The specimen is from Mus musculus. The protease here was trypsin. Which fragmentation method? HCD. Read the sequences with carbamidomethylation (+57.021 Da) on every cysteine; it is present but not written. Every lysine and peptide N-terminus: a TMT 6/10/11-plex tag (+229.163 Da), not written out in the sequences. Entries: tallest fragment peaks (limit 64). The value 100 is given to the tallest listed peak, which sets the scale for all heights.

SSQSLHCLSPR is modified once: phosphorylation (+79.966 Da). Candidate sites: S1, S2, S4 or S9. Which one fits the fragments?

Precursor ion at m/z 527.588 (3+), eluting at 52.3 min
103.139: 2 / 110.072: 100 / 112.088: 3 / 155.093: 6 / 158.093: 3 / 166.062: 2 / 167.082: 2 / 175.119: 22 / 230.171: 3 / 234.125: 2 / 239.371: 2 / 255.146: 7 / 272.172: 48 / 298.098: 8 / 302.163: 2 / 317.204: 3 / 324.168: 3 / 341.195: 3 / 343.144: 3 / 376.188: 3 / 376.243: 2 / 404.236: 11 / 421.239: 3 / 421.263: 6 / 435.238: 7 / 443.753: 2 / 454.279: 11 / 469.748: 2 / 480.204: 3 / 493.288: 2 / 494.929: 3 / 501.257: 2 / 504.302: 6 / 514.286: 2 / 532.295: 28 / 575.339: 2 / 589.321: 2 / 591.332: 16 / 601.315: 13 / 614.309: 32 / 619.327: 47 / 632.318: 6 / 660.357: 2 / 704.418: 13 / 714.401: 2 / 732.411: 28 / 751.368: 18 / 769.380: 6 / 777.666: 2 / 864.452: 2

b6++ at 435.238, b4 at 619.327 and b5 at 732.411 can be matched with the modification on S9, but not with it on S4. A fit to b3 at 532.295, b4 at 619.327 and b5 at 732.411 is obtained with S9 and not with S2. Ion evidence (b3 at 532.295, b4 at 619.327 and b5 at 732.411) fits S9, not S1. S9 carries the modification: SSQSLHCLS[Phospho]PR.

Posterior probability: 99%
What each peak is:
y1: 175.119
y2: 272.172
b1: 317.204
b2: 404.236
b3: 532.295
b4: 619.327
b5: 732.411
b6++: 435.238
y1-NH3: 158.093
y2-NH3: 255.146
y3-H3PO4: 341.195
y4-H3PO4: 454.279
y5-H3PO4: 614.309
y6-H3PO4: 751.368
y6-H3PO4++: 376.188
y7-H3PO4: 864.452
b3-H2O: 514.286
b4-H2O: 601.315
b5-H2O: 714.401
a2: 376.243
a3: 504.302
a4: 591.332
a5: 704.418
precursor-H3PO4+++: 494.929
internal-HC: 298.098
imm H: 110.072
imm R-NH3: 112.088
intact tag: 230.171